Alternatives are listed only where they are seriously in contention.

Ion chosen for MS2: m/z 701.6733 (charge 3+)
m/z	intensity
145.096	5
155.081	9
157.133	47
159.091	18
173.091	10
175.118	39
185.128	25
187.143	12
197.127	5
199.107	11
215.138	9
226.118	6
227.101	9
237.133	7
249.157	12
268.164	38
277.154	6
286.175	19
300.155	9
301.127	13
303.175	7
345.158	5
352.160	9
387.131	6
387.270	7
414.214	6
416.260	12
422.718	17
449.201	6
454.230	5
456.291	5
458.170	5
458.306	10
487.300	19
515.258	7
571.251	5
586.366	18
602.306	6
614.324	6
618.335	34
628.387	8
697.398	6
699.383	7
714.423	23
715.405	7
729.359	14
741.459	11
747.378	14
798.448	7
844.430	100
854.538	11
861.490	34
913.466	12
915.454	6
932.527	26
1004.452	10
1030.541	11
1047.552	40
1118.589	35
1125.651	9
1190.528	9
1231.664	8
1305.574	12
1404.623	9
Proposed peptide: ALTLYHVDWC(+57.02)PEC(+57.02)ALVR [99%]
Mods: carbamidomethylation on C10 and carbamidomethylation on C13
Chemical formula: C94H143N25O26S2
Monoisotopic mass: 2102.0078 Da
Precursor mass error: -4.6 ppm
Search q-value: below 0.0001
Source protein: Putative Glutaredoxin (NITMOv2_4078, A0A0K2GIN2)
Protein positions: 2-18
Order not fixed by the main ion series: A1-L2, L4-H6, L15-V16
Peak identities: 157.133 a2 | 159.091 W immonium | 175.118 y1 | 185.128 b2 | 187.143 internal LT-CO | 197.127 internal LT-H2O | 199.107 internal PE-CO | 215.138 internal LT | 227.101 internal PE | 237.133 internal HV | 249.157 internal LY-CO | 268.164 b3-H2O | 277.154 internal LY | 286.175 b3 | 301.127 internal YH | 345.158 internal C(+57.02)AL | 352.160 internal HVD | 387.131 internal C(+57.02)PE | 387.270 y3 | 414.214 internal LYH | 422.718 y7^2 | 458.170 internal PEC(+57.02)A | 458.306 y4 | 515.258 internal TLYH | 571.251 internal PEC(+57.02)AL | 618.335 y5 | 699.383 b6 | 729.359 y6-H2O | 747.378 y6 | 798.448 b7 | 844.430 y7 | 913.466 b8 | 1004.452 y8 | 1190.528 y9 | 1305.574 y10 | 1404.623 y11
Further peaks fit a co-eluting peptide: ATLADAFQVALQR/2 at m/z 702.38, with 173.091 b2 | 303.175 y2 | 416.260 y3 | 586.366 y5 | 714.423 y6 | 861.490 y7 | 932.527 y8 | 1047.552 y9 | 1118.589 y10

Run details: The sample under study is from Nitrospira moscoviensis. Conditions of this sample: run type: fraction series; strain: M-1; genome: NZ_CP011801.1; material: cells; medium: NOB mineral salts medium with nitrite; setting: membrane bioreactor, steady state; extract: soluble protein fraction, high pH reversed-phase fractionated; fraction: high pH fraction 6. Proteins were proteolysed with trypsin. The instrument was Q Exactive.